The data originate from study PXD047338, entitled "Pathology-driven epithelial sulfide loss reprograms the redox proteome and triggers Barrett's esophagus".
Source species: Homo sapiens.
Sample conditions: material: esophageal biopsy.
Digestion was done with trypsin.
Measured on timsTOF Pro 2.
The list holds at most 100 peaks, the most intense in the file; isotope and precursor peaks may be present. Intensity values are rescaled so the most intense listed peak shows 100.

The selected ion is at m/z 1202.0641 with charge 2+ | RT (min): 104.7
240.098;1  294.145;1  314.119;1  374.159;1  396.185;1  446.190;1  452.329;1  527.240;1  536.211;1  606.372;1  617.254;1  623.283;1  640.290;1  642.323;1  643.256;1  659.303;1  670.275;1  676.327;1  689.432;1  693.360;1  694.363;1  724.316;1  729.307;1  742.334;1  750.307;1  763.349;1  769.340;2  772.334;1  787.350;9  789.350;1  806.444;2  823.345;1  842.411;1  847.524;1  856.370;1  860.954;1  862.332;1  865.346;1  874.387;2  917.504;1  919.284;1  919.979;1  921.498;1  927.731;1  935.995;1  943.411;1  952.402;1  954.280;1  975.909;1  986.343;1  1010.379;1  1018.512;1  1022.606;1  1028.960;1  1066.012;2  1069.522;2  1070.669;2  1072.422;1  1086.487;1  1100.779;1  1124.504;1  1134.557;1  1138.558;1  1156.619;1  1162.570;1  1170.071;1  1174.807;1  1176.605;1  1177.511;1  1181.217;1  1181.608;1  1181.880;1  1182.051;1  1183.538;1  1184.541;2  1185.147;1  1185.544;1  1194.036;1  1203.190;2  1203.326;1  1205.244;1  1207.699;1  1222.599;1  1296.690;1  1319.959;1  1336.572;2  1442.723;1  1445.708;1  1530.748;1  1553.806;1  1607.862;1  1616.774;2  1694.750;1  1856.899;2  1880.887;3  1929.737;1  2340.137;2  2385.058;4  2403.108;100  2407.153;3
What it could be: {"AQSSQDAVSSM[Oxidation]NLFDLGGQYLR": 0.60, "another sequence or form": 0.40}
Peak labels:
374.16,b4+
670.28,b7-H2O+
693.36,y6+
694.36,y6+ iso1
769.34,b8-H2O+
787.35,b8+
806.44,y7+
856.37,b9-H2O+
874.39,b9+
943.41,b10-H2O+
1181.61,y10+
2403.11,precursor+